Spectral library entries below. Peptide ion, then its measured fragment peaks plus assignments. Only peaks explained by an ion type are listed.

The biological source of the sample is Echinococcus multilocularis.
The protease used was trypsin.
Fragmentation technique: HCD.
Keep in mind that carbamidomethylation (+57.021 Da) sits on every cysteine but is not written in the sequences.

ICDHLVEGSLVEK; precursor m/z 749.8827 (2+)
110.0717 : 0.53 <immonium H>
129.1024 : 0.94 <y1-H2O>
130.0865 : 0.73 <y1-NH3>
133.0431 : 0.22 <immonium C(cam)>
147.1129 : 1.00 <y1>
201.1234 : 0.09 <int. SL>
223.1551 : 0.10 <int. HL-CO>
225.0987 : 0.16 <int. DH-CO>
229.1187 : 0.14 <int. VE>
251.1499 : 0.19 <int. HL>
253.0936 : 0.26 <int. DH>
258.1447 : 1.00 <y2-H2O>
274.1250 : 0.14 <b2>
276.0650 : 0.18 <int. CD>
276.1552 : 0.70 <y2>
366.1770 : 0.14 <int. DHL>
375.2245 : 0.39 <y3>
389.1485 : 0.14 <b3>
413.1231 : 0.19 <int. CDH>
488.3056 : 0.09 <y4>
497.2284 : 0.15 <b9-H2O(2+)>
498.2136 : 0.48 <a4>
526.2076 : 0.76 <b4>
555.8127 : 0.25 <y10(2+)>
611.2957 : 0.44 <a5>
613.3177 : 0.14 <y11(2+)>
632.3625 : 0.32 <y6>
639.2924 : 0.67 <b5>
693.3395 : 0.34 <y12(2+)>
710.3607 : 0.10 <a6>
738.3594 : 0.56 <b6>
740.8745 : 0.08 <p-H2O(2+)>
743.3936 : 0.10 <y7-H2O>
761.4022 : 0.48 <y7>
860.4717 : 0.82 <y8>
867.4045 : 0.29 <b7>
924.4186 : 0.15 <b8>
973.5571 : 0.47 <y9>
993.4457 : 0.45 <b9-H2O>
1011.4540 : 0.54 <b9>
1106.5282 : 0.38 <b10-H2O>
1110.6077 : 0.16 <y10>
1124.5414 : 0.28 <b10>
1223.6073 : 0.17 <b11>
1225.6381 : 0.21 <y11>
1352.6536 : 0.11 <b12>
Probability: 99%

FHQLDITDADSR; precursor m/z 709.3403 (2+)
101.0714 : 0.04 <immonium Q>
110.0718 : 0.28 <immonium H>
120.0812 : 0.05 <immonium F>
158.0926 : 0.03 <y1-NH3>
175.1186 : 0.08 <y1>
245.1263 : 0.03 <y2-NH3>
257.1394 : 0.21 <a2>
262.1512 : 0.72 <y2>
266.1251 : 0.08 <int. HQ>
285.1346 : 1.00 <b2>
357.1774 : 0.03 <int. QLD>
377.1786 : 0.02 <y3>
395.1828 : 0.03 <b3-H2O>
396.1659 : 0.04 <b3-NH3>
413.1932 : 0.31 <b3>
448.2145 : 0.16 <y4>
526.2758 : 0.02 <b4>
563.2425 : 0.03 <y5>
635.8041 : 0.08 <y11(2+)>
641.3033 : 0.05 <b5>
664.2897 : 0.12 <y6>
777.3732 : 0.21 <y7>
892.4015 : 0.21 <y8>
1005.4855 : 0.32 <y9>
1115.5298 : 0.07 <y10-H2O>
1116.5214 : 0.16 <y10-NH3>
1133.5453 : 0.31 <y10>
Probability: 99%

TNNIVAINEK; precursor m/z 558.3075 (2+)
84.0451 : 0.14 <immonium E-H2O>
84.0816 : 0.17 <immonium K-NH3>
86.0970 : 0.40 <immonium L/I>
87.0560 : 0.19 <immonium N>
102.0556 : 0.12 <immonium E>
129.1025 : 0.37 <y1-H2O>
130.0865 : 0.10 <y1-NH3>
143.1178 : 0.08 <int. VA-CO>
147.1123 : 0.23 <y1>
171.1124 : 0.06 <int. VA>
185.1654 : 0.10 <int. IV-CO>
188.1032 : 0.09 <a2>
198.0878 : 0.07 <b2-H2O>
199.0715 : 0.14 <b2-NH3>
200.1395 : 0.21 <int. NI-CO>
213.1604 : 0.08 <int. IV>
216.0979 : 1.00 <b2>
228.1341 : 0.18 <int. NI>
229.0940 : 0.11 <int. NN>
244.0929 : 0.08 <int. NE>
258.1461 : 0.11 <y2-H2O>
276.1559 : 0.12 <y2>
299.1733 : 0.08 <int. AIN>
312.1297 : 0.10 <b3-H2O>
313.1143 : 0.16 <b3-NH3>
327.2010 : 0.06 <int. NIV>
330.1398 : 0.43 <b3>
373.1716 : 0.17 <y3-NH3>
390.1979 : 0.45 <y3>
415.2278 : 0.08 <a4>
443.2254 : 0.14 <b4>
503.2844 : 0.28 <y4>
574.3199 : 0.53 <y5>
673.3884 : 0.79 <y6>
786.4710 : 0.13 <y7>
Probability: 99%

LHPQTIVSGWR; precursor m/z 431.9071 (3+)
101.0714 : 0.09 <immonium Q>
110.0716 : 0.29 <immonium H>
158.0926 : 0.15 <y1-NH3>
159.0915 : 0.30 <immonium W>
175.1190 : 0.61 <y1>
223.1547 : 0.08 <a2>
251.1500 : 0.39 <b2>
280.1526 : 0.09 <b5-H2O(2+)>
309.1555 : 0.42 <int. PQT-H2O>
327.1671 : 0.38 <int. PQT>
344.1719 : 0.08 <y2-NH3>
418.2199 : 0.28 <y3>
476.2605 : 0.11 <b4>
505.2515 : 1.00 <y4>
559.2982 : 0.25 <b5-H2O>
577.3111 : 0.23 <b5>
604.3202 : 0.73 <y5>
Probability: 99%